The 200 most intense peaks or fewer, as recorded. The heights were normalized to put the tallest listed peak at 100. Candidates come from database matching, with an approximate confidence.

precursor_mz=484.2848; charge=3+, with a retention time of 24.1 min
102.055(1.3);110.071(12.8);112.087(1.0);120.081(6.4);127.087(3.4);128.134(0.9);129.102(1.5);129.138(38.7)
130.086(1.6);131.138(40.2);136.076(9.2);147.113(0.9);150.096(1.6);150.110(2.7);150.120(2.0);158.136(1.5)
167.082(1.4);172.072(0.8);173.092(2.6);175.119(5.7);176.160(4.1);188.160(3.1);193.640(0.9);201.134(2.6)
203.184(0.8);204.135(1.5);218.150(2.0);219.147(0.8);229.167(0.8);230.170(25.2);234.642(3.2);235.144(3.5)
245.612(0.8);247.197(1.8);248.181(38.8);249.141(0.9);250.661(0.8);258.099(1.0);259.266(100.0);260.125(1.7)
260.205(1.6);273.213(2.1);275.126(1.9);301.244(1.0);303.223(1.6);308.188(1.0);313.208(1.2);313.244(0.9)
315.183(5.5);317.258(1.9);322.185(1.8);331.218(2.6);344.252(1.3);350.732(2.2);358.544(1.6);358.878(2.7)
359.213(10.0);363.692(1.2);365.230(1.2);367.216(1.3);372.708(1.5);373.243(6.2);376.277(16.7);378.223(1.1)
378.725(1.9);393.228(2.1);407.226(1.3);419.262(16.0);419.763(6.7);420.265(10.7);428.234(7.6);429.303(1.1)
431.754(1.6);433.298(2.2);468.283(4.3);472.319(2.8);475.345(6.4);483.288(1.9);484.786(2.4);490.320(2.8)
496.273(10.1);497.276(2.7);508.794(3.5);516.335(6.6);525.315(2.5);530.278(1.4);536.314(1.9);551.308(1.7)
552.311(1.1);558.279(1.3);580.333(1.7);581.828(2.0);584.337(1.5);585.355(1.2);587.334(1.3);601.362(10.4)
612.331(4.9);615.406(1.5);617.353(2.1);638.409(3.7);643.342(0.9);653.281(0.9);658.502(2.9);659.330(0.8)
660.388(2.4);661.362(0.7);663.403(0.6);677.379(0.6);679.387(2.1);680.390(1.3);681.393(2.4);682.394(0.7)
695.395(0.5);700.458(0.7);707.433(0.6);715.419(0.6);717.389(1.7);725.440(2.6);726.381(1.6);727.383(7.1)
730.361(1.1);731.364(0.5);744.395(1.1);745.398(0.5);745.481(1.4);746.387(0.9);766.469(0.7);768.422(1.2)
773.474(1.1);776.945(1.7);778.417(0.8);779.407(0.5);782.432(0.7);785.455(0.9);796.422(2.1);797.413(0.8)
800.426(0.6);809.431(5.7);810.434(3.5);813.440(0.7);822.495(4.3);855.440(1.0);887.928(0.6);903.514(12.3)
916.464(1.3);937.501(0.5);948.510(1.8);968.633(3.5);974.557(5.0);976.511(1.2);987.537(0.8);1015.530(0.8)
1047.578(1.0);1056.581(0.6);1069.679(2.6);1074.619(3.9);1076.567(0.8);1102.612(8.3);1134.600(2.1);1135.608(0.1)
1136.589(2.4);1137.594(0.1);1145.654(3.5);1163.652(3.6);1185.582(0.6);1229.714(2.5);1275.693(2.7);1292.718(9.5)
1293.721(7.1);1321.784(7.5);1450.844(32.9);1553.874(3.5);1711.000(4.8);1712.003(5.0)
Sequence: [+229.1629]-RNEPSYVK[+229.1629]
Chance of being right: 90%
Not ruled out: n/a
Chemical formula: C59[13C]8H109N15[15N]2O18
Cleavages seen: 7 of 7
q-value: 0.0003
Order not shown by the fragments: none
Peak annotations: 376.277 y1, 475.345 y2, 638.409 y3, 725.440 y4, 822.495 y5, 193.640 b1++, 250.661 b2++, 315.183 b3++, 813.440 b5, 407.226 b5++, 976.511 b6, 707.433 y4-H2O, 1047.578 y7-H2O, 612.331 b3-NH3, 796.422 b5-NH3, 472.319 a2, 601.362 a3, 948.510 a6, 1450.844 precursor, 102.055 imm E, 112.087 imm R-NH3, 136.076 imm Y, 230.170 intact tag, 128.134 tag reporter, 129.138 tag reporter, 131.138 tag reporter

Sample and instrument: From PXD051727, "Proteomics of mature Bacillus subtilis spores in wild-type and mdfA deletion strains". The sample under study is from Bacillus subtilis PY79. Sample conditions: strain: PY79; material: mature spores; extract: high pH reversed-phase peptide fraction; fraction: 5. Proteins were subjected to digestion with trypsin. The instrument in this experiment was Orbitrap Fusion.